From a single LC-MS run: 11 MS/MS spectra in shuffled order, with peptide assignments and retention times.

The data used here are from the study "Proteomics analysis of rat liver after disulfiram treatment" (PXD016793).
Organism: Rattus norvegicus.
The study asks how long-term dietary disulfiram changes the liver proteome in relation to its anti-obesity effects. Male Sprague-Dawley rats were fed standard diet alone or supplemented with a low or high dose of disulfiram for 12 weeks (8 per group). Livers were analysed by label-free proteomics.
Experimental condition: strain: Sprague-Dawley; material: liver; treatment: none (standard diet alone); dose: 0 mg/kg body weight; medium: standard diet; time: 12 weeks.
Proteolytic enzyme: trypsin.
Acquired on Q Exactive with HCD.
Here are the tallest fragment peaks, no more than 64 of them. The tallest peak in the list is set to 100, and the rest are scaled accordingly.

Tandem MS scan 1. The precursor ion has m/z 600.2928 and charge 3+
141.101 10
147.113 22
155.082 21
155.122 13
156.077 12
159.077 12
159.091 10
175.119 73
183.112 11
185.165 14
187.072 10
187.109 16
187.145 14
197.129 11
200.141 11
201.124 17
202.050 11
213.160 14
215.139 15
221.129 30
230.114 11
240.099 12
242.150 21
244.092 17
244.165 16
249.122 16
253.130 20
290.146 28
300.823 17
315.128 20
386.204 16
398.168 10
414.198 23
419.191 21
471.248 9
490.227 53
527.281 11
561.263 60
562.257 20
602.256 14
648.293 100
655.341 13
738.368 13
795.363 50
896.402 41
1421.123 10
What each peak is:
- 175.119: y1
- 290.146: y2
- 419.191: y3
- 490.227: y4
- 561.263: y5
- 648.293: y6
- 795.363: y7
- 896.402: y8
- 315.128: b4
- 414.198: b5
- 527.281: b6
- 655.341: b7
- 386.204: a5
- 159.077: int(SA)
- 185.165: int(VL-28)
- 187.072: int(AD)
- 213.160: int(VL)
- 221.129: int(TF-28)
- 230.114: int(QT)
- 242.150: int(LQ)
- 244.092: int(GAD)
- 249.122: int(TF)
Shortlist:
* AGADVLQTFTFSAAEDR, probability 0.99
Recorded at 121.7 min

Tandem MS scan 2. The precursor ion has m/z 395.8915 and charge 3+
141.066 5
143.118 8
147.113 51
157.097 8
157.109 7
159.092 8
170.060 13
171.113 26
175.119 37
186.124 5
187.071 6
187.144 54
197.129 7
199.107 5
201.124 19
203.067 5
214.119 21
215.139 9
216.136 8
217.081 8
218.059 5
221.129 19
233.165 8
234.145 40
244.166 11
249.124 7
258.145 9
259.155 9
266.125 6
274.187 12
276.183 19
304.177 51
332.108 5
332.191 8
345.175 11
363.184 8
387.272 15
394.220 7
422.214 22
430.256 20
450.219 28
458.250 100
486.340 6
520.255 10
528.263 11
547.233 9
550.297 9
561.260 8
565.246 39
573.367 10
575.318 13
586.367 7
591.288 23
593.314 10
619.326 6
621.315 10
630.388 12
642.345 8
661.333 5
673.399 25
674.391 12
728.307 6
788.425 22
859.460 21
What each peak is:
- 147.113: y1
- 244.166: y2
- 586.367: y5
- 673.399: y6
- 788.425: y7
- 859.460: y8
- 171.113: b2
- 143.118: a2
Shortlist:
* IGGVADSSVRPK, probability 0.99
Apparently also in the isolation window: RFPGYDSESK, 3+, precursor 395.86. Ions: y2 234.145, b2 304.177, y3 363.184, y4 450.219, b4 458.250, y5 565.246, b5 621.315, y6 728.307
Recorded at 40.5 min

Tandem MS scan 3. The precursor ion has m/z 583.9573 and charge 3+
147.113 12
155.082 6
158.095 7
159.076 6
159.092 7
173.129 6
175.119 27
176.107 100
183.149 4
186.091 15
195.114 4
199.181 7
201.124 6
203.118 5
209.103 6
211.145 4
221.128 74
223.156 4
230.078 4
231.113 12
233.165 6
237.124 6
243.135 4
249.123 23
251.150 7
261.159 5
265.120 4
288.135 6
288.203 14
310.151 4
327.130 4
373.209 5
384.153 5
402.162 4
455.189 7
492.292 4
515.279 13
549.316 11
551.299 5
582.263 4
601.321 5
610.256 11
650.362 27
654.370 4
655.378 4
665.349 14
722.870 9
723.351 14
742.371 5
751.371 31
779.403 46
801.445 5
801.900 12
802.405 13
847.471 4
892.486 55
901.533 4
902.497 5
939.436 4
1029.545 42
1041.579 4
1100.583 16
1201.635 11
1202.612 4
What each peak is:
- 175.119: y1
- 288.203: y2
- 492.292: y4
- 549.316: y5
- 650.362: y6
- 779.403: y7
- 892.486: y8
- 1029.545: y9
- 515.279: y9(2+)
- 1100.583: y10
- 1201.635: y11
- 601.321: y11(2+)
- 665.349: y13(2+)
- 722.870: y14(2+)
- 751.371: y15(2+)
- 801.900: y16(2+)
- 249.123: b2
- 158.095: y1-17
- 742.371: y15-18(2+)
- 231.113: b2-18
- 288.135: b3-18
- 221.128: a2
- 159.076: int(TG)
- 209.103: int(AH)
- 223.156: int(HL-28)
- 230.078: int(GDG)
- 233.165: int(FI-28)
- 243.135: int(LE)
- 251.150: int(HL)
- 261.159: int(FI)
- 310.151: int(TAH)
- 802.405: y16(2+) 13C
Shortlist:
* FTGDGATAHLETGGFIR, probability 0.99
Recorded at 88.9 min

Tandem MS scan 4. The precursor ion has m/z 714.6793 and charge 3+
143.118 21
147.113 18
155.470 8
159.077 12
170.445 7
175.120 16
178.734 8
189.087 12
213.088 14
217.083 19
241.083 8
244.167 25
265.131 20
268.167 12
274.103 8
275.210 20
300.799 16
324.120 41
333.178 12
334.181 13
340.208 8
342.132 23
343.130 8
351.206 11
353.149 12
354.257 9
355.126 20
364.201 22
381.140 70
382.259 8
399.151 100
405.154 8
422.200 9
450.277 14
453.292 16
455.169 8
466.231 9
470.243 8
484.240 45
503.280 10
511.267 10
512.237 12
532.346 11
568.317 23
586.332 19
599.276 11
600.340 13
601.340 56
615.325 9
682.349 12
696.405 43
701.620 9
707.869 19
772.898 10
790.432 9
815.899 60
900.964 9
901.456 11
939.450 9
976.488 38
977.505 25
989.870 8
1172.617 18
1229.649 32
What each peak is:
- 147.113: y1
- 275.210: y2
- 532.346: y4
- 790.432: y6
- 976.488: y8
- 1172.617: y10
- 1229.649: y11
- 615.325: y11(2+)
- 707.869: y13(2+)
- 815.899: y15(2+)
- 900.964: y17(2+)
- 241.083: b2
- 342.132: b3
- 399.151: b4
- 512.237: b5
- 599.276: b6
- 901.456: y7-18
- 324.120: b3-18
- 381.140: b4-18
- 213.088: a2
- 484.240: a5
- 159.077: int(TG)
- 189.087: int(SE-28)
- 217.083: int(SE)
- 274.103: int(SEG)
Shortlist:
* [-17.0265]-QETGISEGQGPVGEEEEKKK, probability 0.99
Recorded at 51.9 min

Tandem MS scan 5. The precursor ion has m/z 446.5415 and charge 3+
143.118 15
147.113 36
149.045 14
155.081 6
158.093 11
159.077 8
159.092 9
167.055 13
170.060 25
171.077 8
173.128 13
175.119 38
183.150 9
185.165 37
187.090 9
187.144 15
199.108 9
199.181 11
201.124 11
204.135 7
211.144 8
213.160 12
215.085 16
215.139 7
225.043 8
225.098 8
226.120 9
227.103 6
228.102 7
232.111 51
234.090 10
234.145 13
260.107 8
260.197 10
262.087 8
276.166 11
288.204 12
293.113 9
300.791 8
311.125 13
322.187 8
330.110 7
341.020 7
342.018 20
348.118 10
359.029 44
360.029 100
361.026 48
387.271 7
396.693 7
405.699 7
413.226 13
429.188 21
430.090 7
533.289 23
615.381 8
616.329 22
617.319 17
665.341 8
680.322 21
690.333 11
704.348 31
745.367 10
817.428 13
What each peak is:
- 175.119: y1
- 276.166: y2
- 413.226: y3
- 617.319: y5
- 704.348: y6
- 817.428: y7
- 260.107: b2
- 158.093: y1-17
- 232.111: a2
Shortlist:
* C[+57.0215]VC[+57.0215]TLSGFHTR, probability 0.99
Recorded at 58.1 min

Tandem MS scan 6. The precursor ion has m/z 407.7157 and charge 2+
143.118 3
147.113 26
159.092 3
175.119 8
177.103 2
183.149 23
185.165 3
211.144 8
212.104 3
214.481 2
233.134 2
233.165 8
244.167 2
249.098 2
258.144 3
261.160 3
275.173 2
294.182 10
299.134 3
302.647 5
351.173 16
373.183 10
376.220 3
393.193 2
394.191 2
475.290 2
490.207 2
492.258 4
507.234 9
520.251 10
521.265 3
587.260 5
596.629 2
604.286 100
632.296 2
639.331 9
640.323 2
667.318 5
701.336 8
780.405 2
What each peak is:
- 175.119: y1
- 393.193: y3
- 507.234: y4
- 604.286: y5
- 302.647: y5(2+)
- 701.336: y6
- 351.173: y6(2+)
- 211.144: b2
- 490.207: y4-17
- 587.260: y5-17
- 183.149: a2
- 212.104: int(PN)
- 299.134: int(PNS)
Shortlist:
* LPPNSMR, probability 0.99
Recorded at 37.3 min

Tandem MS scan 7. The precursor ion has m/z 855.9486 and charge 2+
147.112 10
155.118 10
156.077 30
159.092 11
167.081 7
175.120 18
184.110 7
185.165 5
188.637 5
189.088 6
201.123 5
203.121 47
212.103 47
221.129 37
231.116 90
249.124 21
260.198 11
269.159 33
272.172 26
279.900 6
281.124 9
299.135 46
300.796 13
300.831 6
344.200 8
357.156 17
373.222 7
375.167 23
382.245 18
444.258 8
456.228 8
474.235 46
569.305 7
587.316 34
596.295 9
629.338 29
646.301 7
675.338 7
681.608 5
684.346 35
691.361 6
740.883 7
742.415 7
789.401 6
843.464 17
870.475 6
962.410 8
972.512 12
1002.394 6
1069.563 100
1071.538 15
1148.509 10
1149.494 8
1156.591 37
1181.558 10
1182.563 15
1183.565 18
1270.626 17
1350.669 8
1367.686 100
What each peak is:
- 175.120: y1
- 272.172: y2
- 373.222: y3
- 444.258: y4
- 629.338: y6
- 742.415: y7
- 843.464: y8
- 972.512: y9
- 1069.563: y10
- 1156.591: y11
- 1270.626: y12
- 1367.686: y13
- 684.346: y13(2+)
- 740.883: y14(2+)
- 231.116: b2
- 344.200: b3
- 1350.669: y13-17
- 675.338: y13-18(2+)
- 203.121: a2
- 184.110: int(PN-28)
- 212.103: int(PN)
- 281.124: int(PNS-18)
- 299.135: int(PNS)
- 456.228: int(MLPN)
Shortlist:
* VMLPNSPETLGQATPR, probability 0.99
Recorded at 94.0 min

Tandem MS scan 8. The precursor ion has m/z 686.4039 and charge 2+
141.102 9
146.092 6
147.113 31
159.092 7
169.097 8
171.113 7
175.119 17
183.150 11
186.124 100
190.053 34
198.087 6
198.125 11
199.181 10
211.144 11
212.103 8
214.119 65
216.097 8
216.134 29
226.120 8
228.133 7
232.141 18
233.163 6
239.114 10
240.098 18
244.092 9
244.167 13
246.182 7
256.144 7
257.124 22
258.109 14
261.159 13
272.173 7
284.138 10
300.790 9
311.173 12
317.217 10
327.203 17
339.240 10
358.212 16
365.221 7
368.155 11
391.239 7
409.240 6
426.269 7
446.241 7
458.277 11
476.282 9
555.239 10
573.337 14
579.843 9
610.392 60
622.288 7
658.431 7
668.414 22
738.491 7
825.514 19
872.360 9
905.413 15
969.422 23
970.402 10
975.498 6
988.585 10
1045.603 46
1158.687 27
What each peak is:
- 147.113: y1
- 246.182: y2
- 317.217: y3
- 610.392: y6
- 738.491: y7
- 825.514: y8
- 988.585: y9
- 1045.603: y10
- 1158.687: y11
- 579.843: y11(2+)
- 214.119: b2
- 327.203: b3
- 186.124: a2
- 171.113: int(LG)
- 198.125: int(SK-18)
- 216.134: int(SK)
- 365.221: int(PPVA)
Shortlist:
* NVLGYSKPPVAVK, probability 0.99
Recorded at 74.0 min

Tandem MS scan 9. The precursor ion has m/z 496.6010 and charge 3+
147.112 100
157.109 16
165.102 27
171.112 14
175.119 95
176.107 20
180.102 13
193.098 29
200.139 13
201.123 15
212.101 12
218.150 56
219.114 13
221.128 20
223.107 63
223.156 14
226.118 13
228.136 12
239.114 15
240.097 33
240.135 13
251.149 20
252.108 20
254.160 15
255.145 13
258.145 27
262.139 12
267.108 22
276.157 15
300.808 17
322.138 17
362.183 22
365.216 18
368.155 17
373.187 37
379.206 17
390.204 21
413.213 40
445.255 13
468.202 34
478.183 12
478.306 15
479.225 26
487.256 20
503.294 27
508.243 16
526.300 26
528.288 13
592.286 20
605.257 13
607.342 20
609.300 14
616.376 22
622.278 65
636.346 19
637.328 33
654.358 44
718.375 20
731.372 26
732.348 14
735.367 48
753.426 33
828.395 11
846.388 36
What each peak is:
- 147.112: y1
- 276.157: y2
- 413.213: y3
- 526.300: y4
- 654.358: y5
- 753.426: y6
- 508.243: b4
- 622.278: b5
- 735.367: b6
- 258.145: y2-18
- 255.145: y4-17(2+)
- 636.346: y5-18
- 637.328: y5-17
- 605.257: b5-17
- 223.107: a2
Shortlist:
* SYKENIVQLHEK, probability 0.99
Recorded at 49.4 min

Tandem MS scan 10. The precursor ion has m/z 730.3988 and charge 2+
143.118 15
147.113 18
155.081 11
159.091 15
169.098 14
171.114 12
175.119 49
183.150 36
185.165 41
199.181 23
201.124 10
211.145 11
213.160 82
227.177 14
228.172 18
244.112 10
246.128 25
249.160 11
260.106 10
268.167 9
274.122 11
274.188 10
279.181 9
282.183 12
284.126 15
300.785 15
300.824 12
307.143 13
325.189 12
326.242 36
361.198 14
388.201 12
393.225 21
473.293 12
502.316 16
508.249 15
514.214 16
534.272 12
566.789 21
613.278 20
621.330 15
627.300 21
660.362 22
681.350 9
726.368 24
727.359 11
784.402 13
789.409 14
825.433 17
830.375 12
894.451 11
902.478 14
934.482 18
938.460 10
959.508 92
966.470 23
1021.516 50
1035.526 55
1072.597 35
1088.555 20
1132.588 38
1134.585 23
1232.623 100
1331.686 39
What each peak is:
- 175.119: y1
- 361.198: y2
- 660.362: y4
- 789.409: y5
- 902.478: y6
- 959.508: y7
- 1072.597: y8
- 1232.623: y9
- 1331.686: y10
- 228.172: b2
- 388.201: b3
- 211.145: b2-17
- 159.091: imm(W)
Shortlist:
* KVC[+57.0215]IGLEWLWR, probability 0.99
Recorded at 131.8 min

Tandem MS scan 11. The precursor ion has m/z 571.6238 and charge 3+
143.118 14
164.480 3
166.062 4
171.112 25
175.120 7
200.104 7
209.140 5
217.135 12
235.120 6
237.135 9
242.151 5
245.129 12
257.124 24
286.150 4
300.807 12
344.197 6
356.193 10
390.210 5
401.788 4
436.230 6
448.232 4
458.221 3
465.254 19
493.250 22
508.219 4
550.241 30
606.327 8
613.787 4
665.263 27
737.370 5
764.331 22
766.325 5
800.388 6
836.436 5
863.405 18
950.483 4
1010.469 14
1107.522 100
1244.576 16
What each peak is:
- 175.120: y1
- 390.210: y3
- 550.241: y4
- 665.263: y5
- 764.331: y6
- 863.405: y7
- 1010.469: y8
- 1107.522: y9
- 1244.576: y10
- 800.388: y14(2+)
- 171.112: b2
- 242.151: b3
- 606.327: b6
- 286.150: y2-17
- 613.787: y10-18(2+)
- 143.118: a2
- 200.104: int(AQ)
- 209.140: int(VH-28)
- 235.120: int(HP)
- 237.135: int(VH)
- 245.129: int(PF)
- 257.124: int(GAQ)
- 344.197: int(PFV)
- 356.193: int(GAQV)
- 436.230: int(AQVH)
Shortlist:
* LGAQVHPFVVDC[+57.0215]SQR, probability 0.99
Recorded at 78.0 min